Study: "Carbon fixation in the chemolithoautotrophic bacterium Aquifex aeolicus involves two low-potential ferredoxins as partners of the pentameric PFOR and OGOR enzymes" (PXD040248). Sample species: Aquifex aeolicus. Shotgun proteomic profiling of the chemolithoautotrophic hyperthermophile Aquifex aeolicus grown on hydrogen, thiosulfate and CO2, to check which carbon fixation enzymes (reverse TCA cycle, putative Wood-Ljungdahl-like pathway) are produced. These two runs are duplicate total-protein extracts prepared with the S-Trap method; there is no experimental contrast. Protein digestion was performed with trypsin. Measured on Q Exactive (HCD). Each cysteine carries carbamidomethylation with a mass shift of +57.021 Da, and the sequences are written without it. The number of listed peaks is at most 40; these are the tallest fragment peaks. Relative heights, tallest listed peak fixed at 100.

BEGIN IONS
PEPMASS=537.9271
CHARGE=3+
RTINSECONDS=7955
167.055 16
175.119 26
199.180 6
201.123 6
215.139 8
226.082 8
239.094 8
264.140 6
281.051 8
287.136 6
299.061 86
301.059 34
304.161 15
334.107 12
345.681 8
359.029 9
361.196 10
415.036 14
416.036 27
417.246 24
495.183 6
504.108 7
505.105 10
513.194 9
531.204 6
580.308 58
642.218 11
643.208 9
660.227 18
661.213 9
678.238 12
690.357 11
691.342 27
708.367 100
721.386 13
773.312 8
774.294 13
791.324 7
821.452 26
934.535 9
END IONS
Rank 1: ENTGEM[Oxidation]LLQYLER
Confidence: 99%
Competing matches: none found
Precursor mass error: -1.0 ppm
Explained intensity: 58%
Species: Aquifex aeolicus
Order not shown by the fragments: E1-E5
Explained peaks:
ion	m/z
y5	708.37
y4	580.31
y5-NH3	691.34
y6	821.45
y1	175.12
y3	417.25
b6-H2O	660.23
y2	304.16
b7-NH3	774.29
int GEM[Oxidation]	334.11
b6	678.24
y5-H2O	690.36
y7	934.54
b5-H2O	513.19
b6-NH3	661.21
y5-H2O++	345.68
b7-H2O	773.31
b2-H2O	226.08
b7	791.32
y2-NH3	287.14
b5	531.20